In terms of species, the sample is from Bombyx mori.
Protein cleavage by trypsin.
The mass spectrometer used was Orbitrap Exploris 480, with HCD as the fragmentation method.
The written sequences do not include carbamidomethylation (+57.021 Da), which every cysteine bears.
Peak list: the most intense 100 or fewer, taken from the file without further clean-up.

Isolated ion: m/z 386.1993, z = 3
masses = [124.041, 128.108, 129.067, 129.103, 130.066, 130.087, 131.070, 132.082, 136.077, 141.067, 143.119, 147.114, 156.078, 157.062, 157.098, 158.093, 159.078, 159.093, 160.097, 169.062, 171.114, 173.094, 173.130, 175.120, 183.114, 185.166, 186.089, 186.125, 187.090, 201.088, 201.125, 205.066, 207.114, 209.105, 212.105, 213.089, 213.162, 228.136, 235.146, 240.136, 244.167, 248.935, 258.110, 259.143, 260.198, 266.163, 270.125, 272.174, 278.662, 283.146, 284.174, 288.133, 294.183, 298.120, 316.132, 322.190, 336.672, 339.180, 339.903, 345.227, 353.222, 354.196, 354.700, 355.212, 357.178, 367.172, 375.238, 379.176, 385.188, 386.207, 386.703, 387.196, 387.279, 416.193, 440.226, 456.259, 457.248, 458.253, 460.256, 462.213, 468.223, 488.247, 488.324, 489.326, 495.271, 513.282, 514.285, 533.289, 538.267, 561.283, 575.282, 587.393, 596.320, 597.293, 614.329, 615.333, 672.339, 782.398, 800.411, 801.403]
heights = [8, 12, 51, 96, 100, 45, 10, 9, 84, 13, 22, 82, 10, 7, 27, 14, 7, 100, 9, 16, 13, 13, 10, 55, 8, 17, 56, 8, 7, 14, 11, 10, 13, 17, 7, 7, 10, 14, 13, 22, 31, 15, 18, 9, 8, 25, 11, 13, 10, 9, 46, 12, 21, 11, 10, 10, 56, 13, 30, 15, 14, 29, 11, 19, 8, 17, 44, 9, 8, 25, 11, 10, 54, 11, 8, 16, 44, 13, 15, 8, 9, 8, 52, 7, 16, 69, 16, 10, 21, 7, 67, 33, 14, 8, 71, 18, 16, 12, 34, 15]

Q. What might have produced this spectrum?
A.
1) VGAEWTGTAHK (firm)

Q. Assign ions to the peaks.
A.
imm W: 159.093
a2: 129.103
y1: 147.114
y6: 614.329
y5: 513.282
y2: 284.174
y1-NH3: 130.087
y7: 800.411
b2: 157.098
y2-H2O: 266.163
y3: 355.212
y6 iso1: 615.333
internal GAE: 258.110
y5-H2O: 495.271
y4: 456.259
y5 iso1: 514.285
y6-H2O: 596.320
b3: 228.136
y7-H2O: 782.398
imm W iso1: 160.097
b4: 357.178

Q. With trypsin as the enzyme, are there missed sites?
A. No.

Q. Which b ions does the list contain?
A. b2, b3 and b4.